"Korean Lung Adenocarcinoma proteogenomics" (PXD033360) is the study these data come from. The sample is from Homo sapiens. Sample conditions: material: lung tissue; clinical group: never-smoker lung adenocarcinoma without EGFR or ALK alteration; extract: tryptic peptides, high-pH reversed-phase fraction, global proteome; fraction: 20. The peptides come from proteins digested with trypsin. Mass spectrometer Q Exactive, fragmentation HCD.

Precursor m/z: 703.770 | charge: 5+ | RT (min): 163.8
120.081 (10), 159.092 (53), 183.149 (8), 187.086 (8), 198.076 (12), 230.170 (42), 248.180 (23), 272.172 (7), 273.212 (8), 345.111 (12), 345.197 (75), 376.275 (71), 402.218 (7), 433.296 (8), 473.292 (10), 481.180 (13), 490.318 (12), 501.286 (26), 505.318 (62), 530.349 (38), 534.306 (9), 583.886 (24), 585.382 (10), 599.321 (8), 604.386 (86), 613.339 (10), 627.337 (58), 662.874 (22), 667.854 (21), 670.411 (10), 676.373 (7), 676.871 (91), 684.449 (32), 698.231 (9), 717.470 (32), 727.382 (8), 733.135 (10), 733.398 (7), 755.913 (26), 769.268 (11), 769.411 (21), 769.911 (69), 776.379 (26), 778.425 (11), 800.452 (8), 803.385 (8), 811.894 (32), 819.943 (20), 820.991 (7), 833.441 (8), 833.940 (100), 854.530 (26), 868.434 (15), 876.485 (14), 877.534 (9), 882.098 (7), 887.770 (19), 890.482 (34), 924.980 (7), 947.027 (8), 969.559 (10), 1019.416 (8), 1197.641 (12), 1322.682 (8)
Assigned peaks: 376.275 y1 | 505.318 y2 | 604.386 y3 | 717.470 y4 | 854.530 y5 | 969.559 y6 | 1197.641 y8 | 599.321 y8 2+ | 667.854 y9 2+ | 776.379 y11 2+ | 811.894 y12 2+ | 868.434 y13 2+ | 924.980 y14 2+ | 345.197 b1 | 402.218 b2 | 501.286 b3 | 727.382 b5 | 534.306 b8 2+ | 627.337 b10 2+ | 676.871 b11 2+ | 769.911 b12 2+ | 833.940 b13 2+ | 890.482 b14 2+ | 947.027 b15 2+ | 887.770 b22 3+ | 803.385 y12-NH3 2+ | 473.292 a3 | 481.180 int HNND | 159.092 imm W | 230.170 intact tag
First choice: [+229.1629]-N[+0.9840]GVPEALRGEVWQLLAGC[+57.0215]HNNDHLVEK[+229.1629] (confident)
Formula: C148[13C]8H246N42[15N]2O46S
Calculated monoisotopic mass: 3513.8193 Da
Matched intensity: 70%
Taxon: Homo sapiens
Neutral mass: 3513.814 Da